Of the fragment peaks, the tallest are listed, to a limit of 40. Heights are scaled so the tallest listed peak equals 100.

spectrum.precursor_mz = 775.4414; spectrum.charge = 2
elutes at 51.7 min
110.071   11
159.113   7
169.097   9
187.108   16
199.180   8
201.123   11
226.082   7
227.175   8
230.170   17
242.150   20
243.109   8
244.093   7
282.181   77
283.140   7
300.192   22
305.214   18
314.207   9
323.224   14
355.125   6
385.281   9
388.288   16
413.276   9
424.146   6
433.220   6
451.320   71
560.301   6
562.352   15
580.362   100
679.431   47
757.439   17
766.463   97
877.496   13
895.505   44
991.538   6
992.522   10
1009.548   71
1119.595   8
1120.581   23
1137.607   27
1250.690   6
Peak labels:
159.113,a2
169.097,b2-H2O
187.108,b2
199.180,internal LL-CO
201.123,internal SL
226.082,internal NE-H2O
227.175,internal LL
242.150,internal LQ
243.109,internal QN
244.093,internal NE
282.181,b3-H2O
300.192,b3
305.214,cleaved tag
314.207,internal SLL
385.281,a4
413.276,b4
451.320,y1
560.301,y7-H2O++
562.352,y2-H2O
580.362,y2
679.431,y3
766.463,y4
877.496,y5-H2O
895.505,y5
991.538,y6-H2O
992.522,y6-NH3
1009.548,y6
1119.595,y7-H2O
1120.581,y7-NH3
1137.607,y7
1250.690,y8
Sequence: VSLLQNESVEK(+304.21)
Certainty: 99%
Mods: a TMTpro tag on K11; Chemical formula: C61[13C]7H117N15[15N]2O23; Matched intensity: 89%; Backbone bonds with an ion: 9 of 10; Source protein: TNF receptor-associated factor (Traf3, A0A0G2K7X2); Location: 316-326; Protein's organism: Rattus norvegicus

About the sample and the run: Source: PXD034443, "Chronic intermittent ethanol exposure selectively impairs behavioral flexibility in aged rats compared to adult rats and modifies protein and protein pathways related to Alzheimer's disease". The sample originates from Rattus norvegicus. The sample: material: hippocampus; time: young adult (8 weeks old at start); tmt mix: ethanol gavage and water gavage rats; fraction: 18. The protease here was trypsin. MS/MS acquired on Q Exactive HF.